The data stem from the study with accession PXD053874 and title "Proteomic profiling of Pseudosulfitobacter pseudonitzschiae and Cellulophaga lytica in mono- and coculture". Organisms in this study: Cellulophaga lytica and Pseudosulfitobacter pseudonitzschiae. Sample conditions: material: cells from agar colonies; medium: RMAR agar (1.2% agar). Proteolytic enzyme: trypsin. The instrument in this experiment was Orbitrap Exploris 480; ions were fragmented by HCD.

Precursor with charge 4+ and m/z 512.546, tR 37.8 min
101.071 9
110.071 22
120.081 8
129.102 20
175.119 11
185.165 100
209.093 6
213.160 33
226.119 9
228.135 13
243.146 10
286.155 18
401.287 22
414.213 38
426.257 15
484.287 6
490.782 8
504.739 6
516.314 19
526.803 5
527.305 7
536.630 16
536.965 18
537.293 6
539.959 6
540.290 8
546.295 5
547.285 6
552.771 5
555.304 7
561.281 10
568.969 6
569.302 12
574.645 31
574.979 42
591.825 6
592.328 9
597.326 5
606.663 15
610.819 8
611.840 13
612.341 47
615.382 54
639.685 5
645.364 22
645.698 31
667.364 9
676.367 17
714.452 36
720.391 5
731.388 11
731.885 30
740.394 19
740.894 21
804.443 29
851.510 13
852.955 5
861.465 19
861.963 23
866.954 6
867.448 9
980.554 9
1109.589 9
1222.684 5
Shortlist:
- IVINKQELEEHVVDLLR (firm)
Calculated monoisotopic mass: 2046.1473 Da
Explained intensity: 77%
Cleavages seen: 15 of 16
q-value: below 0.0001
Protein's organism: Cellulophaga lytica
Precursor neutral mass: 2046.155 Da
Annotation: 175.119: y1; 401.287: y3; 516.314: y4; 615.382: y5; 714.452: y6; 851.510: y7; 426.257: y7 2+; 980.554: y8; 490.782: y8 2+; 1109.589: y9; 555.304: y9 2+; 1222.684: y10; 611.840: y10 2+; 676.367: y11 2+; 740.394: y12 2+; 804.443: y13 2+; 536.630: y13 3+; 861.465: y14 2+; 574.645: y14 3+; 612.341: y15 3+; 645.364: y16 3+; 213.160: b2; 667.364: b11 2+; 546.295: y9-H2O 2+; 731.388: y12-H2O 2+; 731.885: y12-NH3 2+; 852.955: y14-NH3 2+; 185.165: a2; 228.135: int. IN; 243.146: int. NK; 484.287: int. INKQ; 101.071: Imm-Q; 110.071: Imm-H; 536.965: y13 3+ iso1; 574.979: y14 3+ iso1; 645.698: y16 3+ iso1; 740.894: y12 2+ iso1; 861.963: y14 2+ iso1